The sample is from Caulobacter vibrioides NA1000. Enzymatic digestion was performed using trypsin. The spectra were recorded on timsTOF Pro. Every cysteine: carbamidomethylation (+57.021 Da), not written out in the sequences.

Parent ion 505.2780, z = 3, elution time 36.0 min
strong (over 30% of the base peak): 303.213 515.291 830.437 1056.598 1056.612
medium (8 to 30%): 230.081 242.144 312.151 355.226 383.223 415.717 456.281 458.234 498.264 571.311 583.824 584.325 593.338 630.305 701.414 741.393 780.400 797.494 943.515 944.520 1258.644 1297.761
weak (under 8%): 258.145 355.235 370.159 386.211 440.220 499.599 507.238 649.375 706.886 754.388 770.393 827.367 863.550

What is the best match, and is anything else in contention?
TDLQLISIDPDKR (prob. 99%)

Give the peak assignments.
303.213  y2
312.151  b3-H2O
355.235  LQL internal
415.717  y7 2+
498.264  y4-NH3
499.599  precursor-NH3 3+
515.291  y4
571.311  b5
583.824  y10-H2O 2+
584.325  y10-NH3 2+
649.375  y11 2+
706.886  y12 2+
754.388  b7-NH3
830.437  y7
943.515  y8
1056.598  y9
1297.761  y11

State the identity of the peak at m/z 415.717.
m/z 415.717, ion y7 2+, the last 7 residues (SIDPDKR), charge 2+.

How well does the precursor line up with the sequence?
Calculated m/z: 505.2789; error: -1.7 ppm.